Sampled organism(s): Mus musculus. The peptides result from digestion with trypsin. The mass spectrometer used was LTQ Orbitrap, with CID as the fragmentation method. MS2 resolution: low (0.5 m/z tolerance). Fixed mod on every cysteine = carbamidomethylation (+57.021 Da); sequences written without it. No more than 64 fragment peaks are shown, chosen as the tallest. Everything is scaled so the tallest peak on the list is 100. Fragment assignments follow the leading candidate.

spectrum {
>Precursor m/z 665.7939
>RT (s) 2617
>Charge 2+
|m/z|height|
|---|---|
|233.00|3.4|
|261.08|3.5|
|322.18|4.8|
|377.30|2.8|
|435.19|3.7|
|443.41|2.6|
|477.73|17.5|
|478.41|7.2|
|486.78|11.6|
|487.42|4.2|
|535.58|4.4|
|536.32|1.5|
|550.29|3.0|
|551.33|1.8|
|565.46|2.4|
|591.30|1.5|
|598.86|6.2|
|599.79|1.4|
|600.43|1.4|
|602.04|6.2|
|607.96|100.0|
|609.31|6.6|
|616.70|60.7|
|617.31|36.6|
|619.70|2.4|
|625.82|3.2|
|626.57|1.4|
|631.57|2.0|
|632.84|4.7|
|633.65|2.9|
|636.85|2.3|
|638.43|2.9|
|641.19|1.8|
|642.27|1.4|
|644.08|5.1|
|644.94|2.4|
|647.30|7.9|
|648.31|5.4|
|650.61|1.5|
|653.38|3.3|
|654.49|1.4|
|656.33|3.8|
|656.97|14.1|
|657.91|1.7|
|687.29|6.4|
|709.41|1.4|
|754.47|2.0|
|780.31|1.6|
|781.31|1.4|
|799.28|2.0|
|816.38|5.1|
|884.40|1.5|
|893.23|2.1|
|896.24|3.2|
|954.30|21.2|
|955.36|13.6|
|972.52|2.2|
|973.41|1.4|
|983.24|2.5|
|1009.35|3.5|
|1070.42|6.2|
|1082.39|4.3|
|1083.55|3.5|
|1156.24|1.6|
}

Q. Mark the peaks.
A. 322.18 y2; 435.19 y3; 550.29 y4; 687.29 y5; 816.38 y6; 1070.42 y8; 609.31 y9²⁺; 261.08 b2; 644.08 b5; 896.24 b7; 1009.35 b8; 972.52 y8-H3PO4; 486.78 y8-H3PO4²⁺; 616.70 precursor-H3PO4²⁺; 656.97 precursor-H2O²⁺; 644.94 b5 iso1; 973.41 y8-H3PO4 iso1

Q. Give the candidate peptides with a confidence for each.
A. IFSS[Phospho]EHDIFR
Reliability: 90%
Alternative assignments: IFS[Phospho]SEHDIFR - 10%

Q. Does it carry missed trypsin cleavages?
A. No.

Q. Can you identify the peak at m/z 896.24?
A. The ion at m/z 896.24 is b7, corresponding to the first 7 residues (IFSSEHD), charge 1+.

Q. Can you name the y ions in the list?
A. y2, y3, y4, y5, y6, y8 and y9.